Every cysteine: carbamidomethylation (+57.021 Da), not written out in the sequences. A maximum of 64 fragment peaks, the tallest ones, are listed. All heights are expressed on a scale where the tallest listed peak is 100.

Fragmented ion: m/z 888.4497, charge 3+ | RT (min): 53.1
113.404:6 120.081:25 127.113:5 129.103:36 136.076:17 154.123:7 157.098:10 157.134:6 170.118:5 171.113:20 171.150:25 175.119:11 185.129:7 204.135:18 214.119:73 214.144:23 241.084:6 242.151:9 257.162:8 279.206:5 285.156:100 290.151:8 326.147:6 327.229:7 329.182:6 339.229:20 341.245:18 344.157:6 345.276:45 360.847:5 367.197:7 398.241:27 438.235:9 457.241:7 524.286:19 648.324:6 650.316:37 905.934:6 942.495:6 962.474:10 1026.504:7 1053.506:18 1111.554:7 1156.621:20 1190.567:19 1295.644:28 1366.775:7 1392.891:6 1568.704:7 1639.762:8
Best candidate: (+43.01)-LGALSGAGALGLASYGAHGAQFPDAYGK (about even)
Measured neutral mass: 2662.327 Da
Peak identities:
- 120.08: immonium F
- 129.10: a(1)
- 136.08: immonium Y
- 157.10: b(1)
- 157.13: int. AL-CO
- 171.11: int. LG
- 185.13: int. AL
- 204.14: y(2)
- 214.12: b(2)
- 242.15: int. GAL
- 257.16: a(3)
- 285.16: b(3)
- 329.18: int. GALS
- 367.20: y(3)
- 398.24: b(4)
- 438.24: y(4)
- 524.29: b(6)-H2O
- 650.32: y(6)
- 1053.51: y(10)
- 1190.57: y(11)
- 1568.70: y(15)
- 1639.76: y(16)

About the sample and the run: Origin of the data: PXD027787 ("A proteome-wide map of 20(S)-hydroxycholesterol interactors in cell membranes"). This sample is of Mus musculus origin. Biotinylated probe pulldowns from NIH3T3 cell lysates; on-bead reduction, alkylation and trypsin digestion; C18 stage-tip desalting; TMT6/TMT10 labelling or label-free; Orbitrap Eclipse with real-time search and Q Exactive HF. Experimental condition: strain: NIH3T3; material: cell lysate; extract: biotinylated 20(S)-hydroxycholesterol probe pulldown. The protein sample was treated with trypsin for digestion. Fragmentation technique: HCD.